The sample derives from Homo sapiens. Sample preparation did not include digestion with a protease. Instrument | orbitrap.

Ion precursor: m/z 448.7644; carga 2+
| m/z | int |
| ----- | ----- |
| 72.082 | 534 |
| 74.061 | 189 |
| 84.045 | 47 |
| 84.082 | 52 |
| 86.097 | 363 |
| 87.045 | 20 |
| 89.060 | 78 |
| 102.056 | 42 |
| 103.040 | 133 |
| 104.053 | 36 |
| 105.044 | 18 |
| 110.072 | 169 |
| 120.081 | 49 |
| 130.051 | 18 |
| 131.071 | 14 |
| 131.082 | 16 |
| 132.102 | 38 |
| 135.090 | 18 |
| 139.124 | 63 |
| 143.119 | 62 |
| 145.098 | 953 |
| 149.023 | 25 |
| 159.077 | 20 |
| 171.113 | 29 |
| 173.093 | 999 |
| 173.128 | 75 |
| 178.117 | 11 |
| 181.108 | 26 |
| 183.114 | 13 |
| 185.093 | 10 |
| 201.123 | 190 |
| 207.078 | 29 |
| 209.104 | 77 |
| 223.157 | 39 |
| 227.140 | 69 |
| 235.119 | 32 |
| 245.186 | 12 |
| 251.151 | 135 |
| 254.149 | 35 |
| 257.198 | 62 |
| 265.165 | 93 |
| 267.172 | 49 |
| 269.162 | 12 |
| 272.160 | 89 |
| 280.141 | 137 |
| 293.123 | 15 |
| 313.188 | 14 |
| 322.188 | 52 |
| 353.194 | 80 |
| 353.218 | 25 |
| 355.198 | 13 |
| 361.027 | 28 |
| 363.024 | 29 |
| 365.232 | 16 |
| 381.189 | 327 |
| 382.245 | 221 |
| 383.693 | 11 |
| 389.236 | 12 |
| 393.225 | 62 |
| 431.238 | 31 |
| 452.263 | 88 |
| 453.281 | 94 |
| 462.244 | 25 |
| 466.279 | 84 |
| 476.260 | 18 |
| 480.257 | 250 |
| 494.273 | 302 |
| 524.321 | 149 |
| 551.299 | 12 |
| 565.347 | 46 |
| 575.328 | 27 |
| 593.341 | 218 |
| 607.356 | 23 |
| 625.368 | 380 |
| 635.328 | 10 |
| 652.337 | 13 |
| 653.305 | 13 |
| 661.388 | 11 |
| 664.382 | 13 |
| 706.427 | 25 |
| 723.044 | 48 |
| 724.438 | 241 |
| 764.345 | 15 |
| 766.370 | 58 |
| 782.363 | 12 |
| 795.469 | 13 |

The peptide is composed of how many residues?
Number of residues: 9.

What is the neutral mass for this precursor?
895.514 Da, which is the difference m/z − 1.00728 multiplied by 2.

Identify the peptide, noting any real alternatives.
TAVTAAHIL
Est. probability: 99%
Close rivals: none found

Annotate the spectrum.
[(173.093, "b2"), (145.098, "a2"), (72.082, "Imm-V"), (625.368, "y6"), (86.097, "Imm-L/I"), (381.189, "internal TAAH"), (724.438, "y7"), (382.245, "y3"), (201.123, "internal VT"), (74.061, "a1"), (110.072, "Imm-H"), (524.321, "y5"), (280.141, "internal AAH"), (251.151, "internal HI"), (453.281, "y4"), (272.160, "b3"), (209.104, "internal AH"), (173.128, "internal VT-CO"), (143.119, "internal AV-CO"), (393.225, "internal AAHI"), (322.188, "internal AHI"), (223.157, "internal HI-CO"), (132.102, "y1"), (254.149, "b3-H2O"), (171.113, "internal AV"), (181.108, "internal AH-CO"), (706.427, "y7-H2O"), (607.356, "y6-H2O"), (313.188, "y6 2+"), (355.198, "b4-H2O"), (183.114, "internal VT-H2O"), (795.469, "y8"), (652.337, "b7"), (389.236, "y8-H2O 2+"), (245.186, "y2")]

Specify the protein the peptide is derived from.
Serine/threonine-protein kinase LATS2 (LATS2, Q9NRM7), residues 433 to 441.

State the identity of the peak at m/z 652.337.
The ion observed at m/z 652.337 is b7. It represents the first 7 residues (TAVTAAH), charge 1+.

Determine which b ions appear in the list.
b2, b3 and b7.